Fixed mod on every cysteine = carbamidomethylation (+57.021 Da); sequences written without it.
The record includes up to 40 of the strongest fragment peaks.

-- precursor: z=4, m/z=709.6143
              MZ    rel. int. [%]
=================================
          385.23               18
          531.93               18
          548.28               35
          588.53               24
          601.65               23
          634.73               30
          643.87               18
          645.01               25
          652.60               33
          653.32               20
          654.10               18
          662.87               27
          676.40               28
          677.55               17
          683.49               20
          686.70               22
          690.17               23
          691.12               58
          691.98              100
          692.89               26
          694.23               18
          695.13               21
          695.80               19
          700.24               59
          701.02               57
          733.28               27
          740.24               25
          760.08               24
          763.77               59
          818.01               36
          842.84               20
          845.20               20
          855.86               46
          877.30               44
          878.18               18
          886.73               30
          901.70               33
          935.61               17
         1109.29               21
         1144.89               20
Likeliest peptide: AQEIAMQNRLPCIYLVDSGGAYLPR
Assignment confidence: 0.90
PTMs: only the fixed ones; Molecular formula: C124H199N35O37S2; Calculated monoisotopic mass: 2834.4208 Da; Share of listed intensity explained: 23%; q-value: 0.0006; Protein match: Methylcrotonoyl-CoA carboxylase beta chain, mitochondrial (MCCC2, Q9HCC0); Protein's organism: Homo sapiens; Residues the ladder does not order: A1-I13, D17-S18, L23-R25
Fragment assignments: y3+ at 385.23; y4+ at 548.28; y6+ at 676.40; y7+ at 733.28; b13++ at 763.77; b14++ at 845.20; b15++ at 901.70; y9+ at 935.61; b20++ at 1109.29; b21++ at 1144.89

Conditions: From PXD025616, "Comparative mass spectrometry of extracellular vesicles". Organisms in this study: Homo sapiens and Mus musculus. Recorded for this sample: treatment: ITGAV immunoprecipitation; extract: anti-ITGAV pull-down with streptavidin magnetic beads. Proteins were digested with trypsin. Note that the data were acquired on Orbitrap Fusion Lumos with CID fragmentation. Fragments were measured at unit resolution, so match them within 0.5 m/z.